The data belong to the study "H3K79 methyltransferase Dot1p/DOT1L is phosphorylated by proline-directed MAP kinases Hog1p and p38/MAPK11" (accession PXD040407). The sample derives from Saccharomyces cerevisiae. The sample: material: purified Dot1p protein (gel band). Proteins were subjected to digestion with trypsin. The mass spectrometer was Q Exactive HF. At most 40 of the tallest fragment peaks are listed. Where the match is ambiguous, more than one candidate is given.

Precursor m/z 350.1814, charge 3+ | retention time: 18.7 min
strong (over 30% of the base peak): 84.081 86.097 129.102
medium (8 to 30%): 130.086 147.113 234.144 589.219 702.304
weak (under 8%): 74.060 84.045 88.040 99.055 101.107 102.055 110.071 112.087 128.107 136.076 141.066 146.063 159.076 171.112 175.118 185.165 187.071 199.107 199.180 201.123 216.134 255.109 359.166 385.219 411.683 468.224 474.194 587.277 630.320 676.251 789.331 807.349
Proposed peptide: ILDRSDDSK, 95%
Modifications: none
Elemental formula: C42H73N13O18
Theoretical neutral mass: 1047.5197 Da
Precursor mass error: +2.6 ppm
Intensity explained: 74%
Backbone bonds with an ion: 4 of 8
Protein match: GTPase-activating protein BEM2/IPL2 (BEM2, P39960)
Protein positions: 1187-1195
Organism: Saccharomyces cerevisiae
Observed mass: 1047.522 Da
Identified fragments:
- y1^2, 74.060
- immonium K-NH3, 84.081
- immonium L/I, 86.097
- immonium D, 88.040
- immonium K, 101.107
- immonium R-NH3, 112.087
- y1-H2O, 129.102
- y1-NH3, 130.086
- y1, 147.113
- a2, 199.180
- y2-H2O, 216.134
- y2, 234.144
- int DRS, 359.166
- int LDR, 385.219
- y7^2, 411.683
- y8^2, 468.224
- int DRSD, 474.194